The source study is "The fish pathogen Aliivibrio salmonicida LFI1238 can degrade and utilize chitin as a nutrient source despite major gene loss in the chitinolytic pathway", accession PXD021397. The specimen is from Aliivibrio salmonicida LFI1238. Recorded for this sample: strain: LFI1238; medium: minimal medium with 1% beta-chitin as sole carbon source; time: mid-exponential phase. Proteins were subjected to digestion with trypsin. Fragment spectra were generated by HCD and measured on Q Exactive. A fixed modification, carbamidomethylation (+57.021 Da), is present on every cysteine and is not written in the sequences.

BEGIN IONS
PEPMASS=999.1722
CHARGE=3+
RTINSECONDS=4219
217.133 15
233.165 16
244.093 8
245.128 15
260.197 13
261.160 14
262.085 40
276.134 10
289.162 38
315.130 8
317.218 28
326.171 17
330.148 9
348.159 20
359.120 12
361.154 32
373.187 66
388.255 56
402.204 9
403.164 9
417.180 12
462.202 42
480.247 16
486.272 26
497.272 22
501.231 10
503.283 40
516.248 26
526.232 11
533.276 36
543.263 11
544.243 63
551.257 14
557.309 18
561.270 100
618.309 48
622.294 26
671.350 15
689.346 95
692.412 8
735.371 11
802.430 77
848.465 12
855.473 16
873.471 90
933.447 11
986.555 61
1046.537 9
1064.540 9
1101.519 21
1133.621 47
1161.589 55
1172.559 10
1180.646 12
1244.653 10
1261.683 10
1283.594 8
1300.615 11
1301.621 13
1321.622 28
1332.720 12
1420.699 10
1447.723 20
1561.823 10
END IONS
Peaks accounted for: 289.16 (y2 +NR); 551.26 (y4 +FD); 276.13 (y4 2+); 622.29 (y5 +A); 735.37 (y6 +I); 848.47 (y7 +L); 1064.54 (y9 +SE); 1161.59 (y10 +P); 1321.62 (y11 +C); 1420.70 (y12 +V); 692.41 (b6); 855.47 (b7 +Y); 1180.65 (b10 +PLD); 480.25 (y8-H2O 2+); 1046.54 (y9-H2O)
Possible identities:
  KAVVFFYPLDFTFVCPSELIAFDNR (0.99)
Chemical formula: C144H207N31O37S | Share of listed intensity explained: 17% | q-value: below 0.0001 | Protein's organism: Aliivibrio salmonicida | Observed mass: 2994.495 Da